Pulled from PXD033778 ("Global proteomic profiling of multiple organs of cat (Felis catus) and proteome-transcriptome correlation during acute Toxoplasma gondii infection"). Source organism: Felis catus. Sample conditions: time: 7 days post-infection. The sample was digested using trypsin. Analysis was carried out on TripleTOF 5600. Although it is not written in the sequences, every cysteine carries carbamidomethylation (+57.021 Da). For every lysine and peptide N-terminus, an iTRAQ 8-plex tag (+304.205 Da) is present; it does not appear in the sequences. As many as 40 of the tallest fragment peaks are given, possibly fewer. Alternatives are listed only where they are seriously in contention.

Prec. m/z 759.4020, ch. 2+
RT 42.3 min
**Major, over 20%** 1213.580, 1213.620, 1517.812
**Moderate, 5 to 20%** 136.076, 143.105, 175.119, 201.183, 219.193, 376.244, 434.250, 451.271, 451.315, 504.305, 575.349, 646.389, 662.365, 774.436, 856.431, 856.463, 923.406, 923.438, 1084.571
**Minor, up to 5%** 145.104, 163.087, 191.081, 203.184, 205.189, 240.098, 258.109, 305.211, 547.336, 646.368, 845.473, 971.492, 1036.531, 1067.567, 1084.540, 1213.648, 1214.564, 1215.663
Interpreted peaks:
* 136.076 = Y immonium
* 175.119 = y1
* 305.211 = tag ion
* 434.250 = b1
* 451.271 = y3
* 547.336 = b2
* 662.365 = b3
* 856.463 = y6
* 971.492 = y7
* 1067.567 = b6
* 1084.571 = y8
* 1517.812 = prec
Potential peptides:
* EIDYLEYLR (confidence 0.90)
PTMs: only the fixed ones; Calculated mass: 1516.8080 Da; Mass error: -12.2 ppm; Explained intensity: 51%; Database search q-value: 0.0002; Protein: Olfactomedin-like domain-containing protein (OLFML1, A0ABI7ZG61); Species: Felis catus